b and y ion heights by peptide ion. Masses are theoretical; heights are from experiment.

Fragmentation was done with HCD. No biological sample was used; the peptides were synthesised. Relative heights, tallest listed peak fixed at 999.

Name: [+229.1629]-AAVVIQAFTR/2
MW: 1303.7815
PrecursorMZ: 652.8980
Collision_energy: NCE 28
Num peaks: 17
175.119 599 y1
276.167 120 y2
301.207 999 b1
372.244 619 b2
423.235 100 y3
471.313 679 b3
494.272 130 y4
570.381 639 b4
622.331 250 y5
683.465 440 b5
811.524 210 b6
834.483 529 y7
882.561 290 b7
933.552 260 y8
1004.589 450 y9
1029.629 180 b8
1130.677 160 b9

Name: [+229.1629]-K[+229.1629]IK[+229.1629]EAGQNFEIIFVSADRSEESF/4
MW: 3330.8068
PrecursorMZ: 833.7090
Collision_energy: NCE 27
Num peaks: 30
166.086 120 y1
253.118 120 y2
382.161 10 y3
519.662 30 b8+++
563.754 20 y10++
568.685 80 b9+++
611.699 589 b10+++
649.394 999 b11+++
687.089 619 b12+++
721.969 10 b7++
736.112 260 b13+++
754.337 30 y6
769.134 50 b14+++
798.145 30 b15+++
852.524 30 b9++
869.364 60 y7
912.200 40 b18+++
917.046 320 b10++
940.401 120 y8
941.211 20 b19+++
973.588 390 b11++
984.225 100 b20+++
1027.239 170 b21+++
1027.433 200 y9
1030.130 250 b12++
1056.250 120 b22+++
1103.664 80 b13++
1126.501 170 y10
1273.570 200 y11
1386.654 70 y12

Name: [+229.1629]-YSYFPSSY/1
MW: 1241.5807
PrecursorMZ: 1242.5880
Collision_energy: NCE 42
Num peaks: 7
182.081 50 y1
269.113 40 y2
393.234 709 b1
453.198 20 y4
480.266 999 b2
643.329 170 b3
790.397 30 b4